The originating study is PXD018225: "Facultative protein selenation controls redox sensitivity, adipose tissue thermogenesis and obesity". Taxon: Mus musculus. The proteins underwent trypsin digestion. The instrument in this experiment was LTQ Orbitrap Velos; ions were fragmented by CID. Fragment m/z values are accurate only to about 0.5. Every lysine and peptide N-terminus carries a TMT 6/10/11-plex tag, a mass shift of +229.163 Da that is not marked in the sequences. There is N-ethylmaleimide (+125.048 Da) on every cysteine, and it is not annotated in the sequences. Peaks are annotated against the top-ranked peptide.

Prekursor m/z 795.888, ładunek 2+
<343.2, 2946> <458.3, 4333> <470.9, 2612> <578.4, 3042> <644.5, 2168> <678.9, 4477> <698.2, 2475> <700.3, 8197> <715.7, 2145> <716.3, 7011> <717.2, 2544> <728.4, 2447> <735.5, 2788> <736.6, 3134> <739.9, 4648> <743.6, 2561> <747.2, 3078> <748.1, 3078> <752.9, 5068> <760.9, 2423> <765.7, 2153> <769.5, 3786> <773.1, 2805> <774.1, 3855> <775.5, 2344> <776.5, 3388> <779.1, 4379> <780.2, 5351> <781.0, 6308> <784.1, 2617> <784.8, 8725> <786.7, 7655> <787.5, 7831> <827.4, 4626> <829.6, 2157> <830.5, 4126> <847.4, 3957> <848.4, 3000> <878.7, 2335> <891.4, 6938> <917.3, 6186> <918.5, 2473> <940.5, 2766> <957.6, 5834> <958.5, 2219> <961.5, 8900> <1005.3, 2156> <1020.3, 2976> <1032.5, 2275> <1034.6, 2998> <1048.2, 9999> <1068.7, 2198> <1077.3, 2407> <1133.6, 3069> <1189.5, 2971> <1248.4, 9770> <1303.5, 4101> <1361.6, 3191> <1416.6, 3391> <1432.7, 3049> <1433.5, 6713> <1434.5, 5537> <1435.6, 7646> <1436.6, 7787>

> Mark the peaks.
891.4 -> y6 | 1248.4 -> y8 | 343.2 -> b1 | 700.3 -> b3 | 847.4 -> b4 | 961.5 -> b5 | 1189.5 -> b6 | 1303.5 -> b7 | 1416.6 -> b8 | 786.7 -> prec-H2O++

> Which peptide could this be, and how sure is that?
  LCEFNCNIR 0.99

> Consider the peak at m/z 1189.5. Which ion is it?
m/z 1189.5: b6, the first 6 residues (LCEFNC), charge 1+.